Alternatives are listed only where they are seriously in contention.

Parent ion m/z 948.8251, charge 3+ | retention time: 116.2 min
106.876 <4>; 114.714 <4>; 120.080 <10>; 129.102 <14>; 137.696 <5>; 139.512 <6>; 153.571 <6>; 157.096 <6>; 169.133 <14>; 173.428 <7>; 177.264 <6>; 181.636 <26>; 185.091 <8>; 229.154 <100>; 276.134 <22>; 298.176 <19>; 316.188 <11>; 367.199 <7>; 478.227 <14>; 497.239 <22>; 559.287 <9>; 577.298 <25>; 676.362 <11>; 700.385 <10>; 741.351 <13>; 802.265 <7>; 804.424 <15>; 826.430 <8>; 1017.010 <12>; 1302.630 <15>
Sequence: TTFQVVQPINGDPFIGSLETPVTSSPL, probability 90%
Modifications: none | Elemental formula: C129H202N30O42 | Explained intensity: 58% | From protein: Photosystem I reaction center subunit XI, chloroplastic (PSAL, Q9SUI4) | Position in protein: 57-83 | Taxon: Arabidopsis thaliana | Order not shown by the fragments: T1-Q4, P8-T20, P21-S24, P26-L27
Fragment assignments: 120.080 Imm-F, 185.091 b2-H2O, 229.154 y2, 276.134 int FQ, 298.176 y3-H2O, 316.188 y3, 478.227 b4, 559.287 b5-H2O, 577.298 b5, 676.362 b6, 700.385 y7, 804.424 b7

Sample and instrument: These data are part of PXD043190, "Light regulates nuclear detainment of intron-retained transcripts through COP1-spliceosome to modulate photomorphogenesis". The sample originates from Arabidopsis thaliana. The sample: genotype: DCS2 overexpression (YFP tag); treatment: immunoprecipitation bait DCS2 (YFP tag). Cleavage enzyme: trypsin. Data were collected with HCD fragmentation on Orbitrap Fusion.